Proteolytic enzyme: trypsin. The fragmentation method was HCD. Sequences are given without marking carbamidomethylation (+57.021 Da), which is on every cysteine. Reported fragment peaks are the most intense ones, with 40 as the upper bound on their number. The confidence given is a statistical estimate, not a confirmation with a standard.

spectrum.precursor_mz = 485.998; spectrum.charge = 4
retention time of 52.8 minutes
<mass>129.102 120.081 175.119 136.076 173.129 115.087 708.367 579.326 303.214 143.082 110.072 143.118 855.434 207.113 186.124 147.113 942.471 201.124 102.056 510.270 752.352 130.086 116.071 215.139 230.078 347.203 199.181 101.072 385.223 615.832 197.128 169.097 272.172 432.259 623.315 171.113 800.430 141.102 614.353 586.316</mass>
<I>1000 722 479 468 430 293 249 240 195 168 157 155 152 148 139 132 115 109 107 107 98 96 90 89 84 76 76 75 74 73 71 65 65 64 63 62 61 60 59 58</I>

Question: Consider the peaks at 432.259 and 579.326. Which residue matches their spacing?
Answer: The residue matching the gap of 147.067 is phenylalanine (F), residue mass 147.068.

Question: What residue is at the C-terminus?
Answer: Arginine, symbol R.

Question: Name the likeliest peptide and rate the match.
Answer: AAGKELTVDNSFEFEKR (high)

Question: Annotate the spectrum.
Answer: immonium E = 102.056, a2 = 115.087, immonium F = 120.081, b2 = 143.082, y1 = 175.119, y2 = 303.214, y3 = 432.259, y4 = 579.326, y5 = 708.367, y6 = 855.434, y7 = 942.471

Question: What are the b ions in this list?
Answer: b2.

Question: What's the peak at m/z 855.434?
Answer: That peak, m/z 855.434, is y6: the last 6 residues (FEFEKR), charge 1+.

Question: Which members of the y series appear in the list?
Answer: y1, y2, y3, y4, y5, y6 and y7.

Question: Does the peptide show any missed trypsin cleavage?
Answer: Cleavage did not occur after K4 and K16; the total is 2.